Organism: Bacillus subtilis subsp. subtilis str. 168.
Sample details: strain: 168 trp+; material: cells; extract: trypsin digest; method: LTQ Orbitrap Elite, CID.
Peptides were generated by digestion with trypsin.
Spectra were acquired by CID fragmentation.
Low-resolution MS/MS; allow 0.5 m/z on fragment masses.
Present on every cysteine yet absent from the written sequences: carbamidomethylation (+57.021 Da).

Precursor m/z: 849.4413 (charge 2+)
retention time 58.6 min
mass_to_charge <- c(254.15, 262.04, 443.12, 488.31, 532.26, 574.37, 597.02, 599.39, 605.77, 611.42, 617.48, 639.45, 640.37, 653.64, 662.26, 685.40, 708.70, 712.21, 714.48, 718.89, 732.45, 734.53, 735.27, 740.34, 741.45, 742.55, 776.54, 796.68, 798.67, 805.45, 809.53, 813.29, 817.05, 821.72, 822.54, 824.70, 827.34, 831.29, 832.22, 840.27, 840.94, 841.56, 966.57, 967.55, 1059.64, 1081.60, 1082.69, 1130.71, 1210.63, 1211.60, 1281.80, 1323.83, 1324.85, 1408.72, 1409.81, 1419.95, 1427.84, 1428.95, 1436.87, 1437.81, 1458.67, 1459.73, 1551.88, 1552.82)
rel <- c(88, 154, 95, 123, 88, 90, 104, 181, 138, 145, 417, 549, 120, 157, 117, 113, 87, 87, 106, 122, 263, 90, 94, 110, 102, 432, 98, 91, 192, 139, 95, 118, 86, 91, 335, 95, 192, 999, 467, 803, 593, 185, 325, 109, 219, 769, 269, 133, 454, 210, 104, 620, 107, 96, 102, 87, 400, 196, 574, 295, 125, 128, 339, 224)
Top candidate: NRPLSAPTEDELIDK (very high)
PTMs: none | Chemical formula: C72H120N20O27 | Backbone bonds with an ion: 9 of 14 | Neutral mass: 1696.868 Da | Cleavage: one end was not made by the enzyme
Labelled peaks:
y4: 488.31
y5: 617.48
y6: 732.45
y9: 1059.64
y10: 1130.71
y13: 1427.84
b6: 639.45
b9: 966.57
b10: 1081.60
b11: 1210.63
b12: 1323.83
b13: 1436.87
b14: 1551.88
b14²⁺: 776.54
y5-H2O: 599.39
y13-H2O: 1409.81
b2-NH3: 254.15
a6: 611.42
a8: 809.53
y6-H2O or y13²⁺: 714.48
precursor-H2O²⁺: 840.27
b6 M+1: 640.37
b9 M+1: 967.55
b10 M+1: 1082.69
b11 M+1: 1211.60
b12 M+1: 1324.85
y13 M+1: 1428.95
b13 M+1: 1437.81
b14 M+1: 1552.82